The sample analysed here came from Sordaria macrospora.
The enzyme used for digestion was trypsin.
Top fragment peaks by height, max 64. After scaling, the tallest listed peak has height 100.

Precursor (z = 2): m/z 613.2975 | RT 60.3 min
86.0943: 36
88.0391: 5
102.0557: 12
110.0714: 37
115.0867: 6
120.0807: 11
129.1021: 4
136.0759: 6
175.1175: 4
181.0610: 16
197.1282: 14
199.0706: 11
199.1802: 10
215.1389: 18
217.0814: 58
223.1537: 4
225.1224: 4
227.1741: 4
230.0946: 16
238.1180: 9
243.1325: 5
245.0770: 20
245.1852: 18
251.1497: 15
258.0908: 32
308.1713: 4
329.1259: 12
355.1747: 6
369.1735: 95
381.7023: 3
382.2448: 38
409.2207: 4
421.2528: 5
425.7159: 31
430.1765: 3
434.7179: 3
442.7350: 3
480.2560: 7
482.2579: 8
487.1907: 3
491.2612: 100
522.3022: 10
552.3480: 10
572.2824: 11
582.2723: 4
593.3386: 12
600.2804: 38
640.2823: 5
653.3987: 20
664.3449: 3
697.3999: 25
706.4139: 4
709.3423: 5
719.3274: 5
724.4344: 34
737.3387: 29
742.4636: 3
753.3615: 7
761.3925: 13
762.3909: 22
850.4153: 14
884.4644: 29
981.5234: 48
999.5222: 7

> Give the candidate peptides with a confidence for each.
DEPC[Carbamidomethyl]ATGIHLL [almost certain, 99%]

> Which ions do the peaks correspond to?
- 245.1852: y2
- 382.2448: y3
- 552.3480: y5
- 653.3987: y6
- 724.4344: y7
- 884.4644: y8
- 442.7350: y8++
- 981.5234: y9
- 491.2612: y9++
- 245.0770: b2
- 227.1741: y2-H2O
- 706.4139: y7-H2O
- 482.2579: y9-H2O++
- 88.0391: a1
- 217.0814: a2
- 223.1537: internal IH-CO
- 230.0946: internal PC[Carbamidomethyl]-CO
- 251.1497: internal IH
- 258.0908: internal PC[Carbamidomethyl]
- 308.1713: internal GIH
- 329.1259: internal PC[Carbamidomethyl]A
- 409.2207: internal TGIH
- 421.2528: internal GIHL
- 430.1765: internal PC[Carbamidomethyl]AT
- 600.2804: internal PC[Carbamidomethyl]ATGI
- 86.0943: L/I immonium
- 102.0557: E immonium
- 110.0714: H immonium